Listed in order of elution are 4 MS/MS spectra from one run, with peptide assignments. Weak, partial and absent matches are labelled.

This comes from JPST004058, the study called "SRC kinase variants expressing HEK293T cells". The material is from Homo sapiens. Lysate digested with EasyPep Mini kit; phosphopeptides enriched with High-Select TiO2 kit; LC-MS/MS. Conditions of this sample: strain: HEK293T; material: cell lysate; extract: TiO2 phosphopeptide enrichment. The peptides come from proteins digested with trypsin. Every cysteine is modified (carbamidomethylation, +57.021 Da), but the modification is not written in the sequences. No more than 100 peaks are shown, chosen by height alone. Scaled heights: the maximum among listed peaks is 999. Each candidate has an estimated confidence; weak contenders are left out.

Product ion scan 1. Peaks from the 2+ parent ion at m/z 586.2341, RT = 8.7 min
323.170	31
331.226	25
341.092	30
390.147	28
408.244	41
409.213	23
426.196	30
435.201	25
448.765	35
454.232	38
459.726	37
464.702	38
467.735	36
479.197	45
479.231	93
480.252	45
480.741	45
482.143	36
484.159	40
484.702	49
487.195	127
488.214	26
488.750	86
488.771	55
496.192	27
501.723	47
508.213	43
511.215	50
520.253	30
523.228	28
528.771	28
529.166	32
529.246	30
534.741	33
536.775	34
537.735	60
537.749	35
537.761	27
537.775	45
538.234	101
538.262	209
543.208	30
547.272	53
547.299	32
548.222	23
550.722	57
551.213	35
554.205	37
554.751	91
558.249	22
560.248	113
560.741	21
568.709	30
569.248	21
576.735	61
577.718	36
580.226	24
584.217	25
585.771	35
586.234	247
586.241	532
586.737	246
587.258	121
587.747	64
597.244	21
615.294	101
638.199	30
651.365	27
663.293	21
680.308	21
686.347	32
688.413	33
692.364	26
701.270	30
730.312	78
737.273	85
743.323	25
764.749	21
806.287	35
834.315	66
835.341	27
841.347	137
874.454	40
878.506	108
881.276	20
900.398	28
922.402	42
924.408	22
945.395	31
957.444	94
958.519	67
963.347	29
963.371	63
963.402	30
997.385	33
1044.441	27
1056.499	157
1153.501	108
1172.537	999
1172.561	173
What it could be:
1. AHEGY(ph)VCQK [probable]
Peak annotations: 435.201 is y3 | 550.722 is y8²⁺ | 577.718 is precursor-NH3²⁺ | 586.234 is precursor²⁺ | 586.737 is precursor²⁺ M+1 | 638.199 is b5 | 737.273 is b6 | 834.315 is y6 | 963.371 is y7

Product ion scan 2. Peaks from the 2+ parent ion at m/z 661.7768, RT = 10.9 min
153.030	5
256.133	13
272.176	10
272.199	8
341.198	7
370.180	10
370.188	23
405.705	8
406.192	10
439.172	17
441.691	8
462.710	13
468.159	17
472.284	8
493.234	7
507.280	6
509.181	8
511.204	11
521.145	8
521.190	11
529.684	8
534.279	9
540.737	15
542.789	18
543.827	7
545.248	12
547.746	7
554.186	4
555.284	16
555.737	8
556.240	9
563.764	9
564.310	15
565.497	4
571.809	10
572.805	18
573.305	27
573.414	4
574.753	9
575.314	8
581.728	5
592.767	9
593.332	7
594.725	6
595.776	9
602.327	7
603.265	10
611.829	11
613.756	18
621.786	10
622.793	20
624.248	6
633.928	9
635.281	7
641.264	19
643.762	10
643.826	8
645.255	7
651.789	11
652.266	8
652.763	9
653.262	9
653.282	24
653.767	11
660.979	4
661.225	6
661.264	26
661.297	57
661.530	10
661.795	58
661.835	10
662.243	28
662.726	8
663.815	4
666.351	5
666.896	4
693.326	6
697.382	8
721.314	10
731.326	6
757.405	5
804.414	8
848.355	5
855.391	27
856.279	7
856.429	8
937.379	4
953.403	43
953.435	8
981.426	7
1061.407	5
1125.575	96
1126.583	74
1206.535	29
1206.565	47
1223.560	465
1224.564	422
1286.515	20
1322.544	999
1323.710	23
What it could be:
1. SRGS(ph)PRYS(ph)PR [likely]
2. SRGS(ph)PRY(ph)SPR [unlikely]
3. S(ph)RGSPRYS(ph)PR [unlikely]
Peak annotations for the leading candidate: 272.176 is y2 | 341.198 is y3-H3PO4 | 370.180 is b4-H3PO4 | 439.172 is y3 | 462.710 is y7-H3PO4²⁺ | 468.159 is b4 | 652.763 is precursor-H2O²⁺ | 653.262 is precursor-NH3²⁺ | 653.767 is precursor-NH3²⁺ M+1 | 721.314 is b6 | 757.405 is y6-H3PO4 | 855.391 is y6 | 953.403 is b8-H3PO4 | 981.426 is y8-H3PO4 | 1061.407 is y8-H2O | 1322.544 is precursor

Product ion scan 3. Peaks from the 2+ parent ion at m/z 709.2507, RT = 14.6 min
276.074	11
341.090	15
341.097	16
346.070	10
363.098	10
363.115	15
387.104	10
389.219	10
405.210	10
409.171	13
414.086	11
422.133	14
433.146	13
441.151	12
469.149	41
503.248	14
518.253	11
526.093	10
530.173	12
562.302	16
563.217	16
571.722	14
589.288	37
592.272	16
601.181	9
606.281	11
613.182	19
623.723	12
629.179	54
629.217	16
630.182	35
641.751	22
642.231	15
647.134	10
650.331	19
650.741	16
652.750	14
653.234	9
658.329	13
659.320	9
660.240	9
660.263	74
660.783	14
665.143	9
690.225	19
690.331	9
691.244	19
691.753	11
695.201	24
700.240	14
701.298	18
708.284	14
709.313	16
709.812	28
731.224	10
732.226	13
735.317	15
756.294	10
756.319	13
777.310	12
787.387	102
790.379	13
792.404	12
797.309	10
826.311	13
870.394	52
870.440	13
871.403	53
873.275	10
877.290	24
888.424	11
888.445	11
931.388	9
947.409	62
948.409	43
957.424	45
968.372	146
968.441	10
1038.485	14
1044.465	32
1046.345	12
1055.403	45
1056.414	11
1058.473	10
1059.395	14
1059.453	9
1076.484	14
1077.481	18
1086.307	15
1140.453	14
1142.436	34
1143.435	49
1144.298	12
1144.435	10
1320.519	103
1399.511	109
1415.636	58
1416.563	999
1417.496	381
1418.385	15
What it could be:
1. CDSSPDS(ph)AEDVR [confident]
Peak annotations: 363.098 is b3 | 389.219 is y3 | 518.253 is y4 | 563.217 is y10-NH3²⁺ | 571.722 is y10²⁺ | 589.288 is y5 | 660.263 is precursor-H3PO4²⁺ | 700.240 is precursor-H2O²⁺ | 731.224 is b7-H3PO4 | 756.294 is y6 | 870.394 is y8-H3PO4 | 871.403 is y8-H3PO4 M+1 | 957.424 is y9-H3PO4 | 968.372 is y8 | 1044.465 is y10-H3PO4 | 1046.345 is b10-H3PO4 | 1055.403 is y9 | 1056.414 is y9 M+1 | 1142.436 is y10 | 1144.298 is b10 | 1417.496 is precursor

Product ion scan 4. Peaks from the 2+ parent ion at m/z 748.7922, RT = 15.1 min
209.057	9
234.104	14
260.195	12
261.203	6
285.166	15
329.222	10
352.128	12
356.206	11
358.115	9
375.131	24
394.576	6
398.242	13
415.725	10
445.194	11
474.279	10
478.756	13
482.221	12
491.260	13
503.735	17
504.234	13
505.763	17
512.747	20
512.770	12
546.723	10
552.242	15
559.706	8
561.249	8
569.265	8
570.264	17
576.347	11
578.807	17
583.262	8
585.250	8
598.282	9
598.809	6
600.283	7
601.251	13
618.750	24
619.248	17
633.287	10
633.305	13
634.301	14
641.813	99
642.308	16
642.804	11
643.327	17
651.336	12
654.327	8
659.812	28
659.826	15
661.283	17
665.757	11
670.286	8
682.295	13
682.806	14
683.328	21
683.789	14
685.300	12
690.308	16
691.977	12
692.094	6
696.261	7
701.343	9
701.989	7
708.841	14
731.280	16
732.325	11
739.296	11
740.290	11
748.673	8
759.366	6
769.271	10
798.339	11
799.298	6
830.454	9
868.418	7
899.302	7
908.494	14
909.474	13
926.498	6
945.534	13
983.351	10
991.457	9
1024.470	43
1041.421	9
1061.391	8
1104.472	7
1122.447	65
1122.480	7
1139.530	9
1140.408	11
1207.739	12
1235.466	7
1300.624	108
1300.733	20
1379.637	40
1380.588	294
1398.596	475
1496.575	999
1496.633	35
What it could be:
1. MENPKES(ph)SSS(ph)LK [possible]
2. MENPKES(ph)SS(ph)SLK [unlikely]
3. MENPKESS(ph)SS(ph)LK [unlikely]
4. MENPKES(ph)S(ph)SSLK [unlikely]
Peak annotations for the leading candidate: 260.195 is y2 | 329.222 is y3-H3PO4 | 375.131 is b3 | 583.262 is b5-NH3 | 600.283 is b5 | 601.251 is y5 | 618.750 is y10²⁺ | 619.248 is y10²⁺ M+1 | 670.286 is y6-H3PO4 | 798.339 is b7-H3PO4 | 983.351 is b8 | 1024.470 is y9-H3PO4 | 1122.447 is y9 | 1496.575 is precursor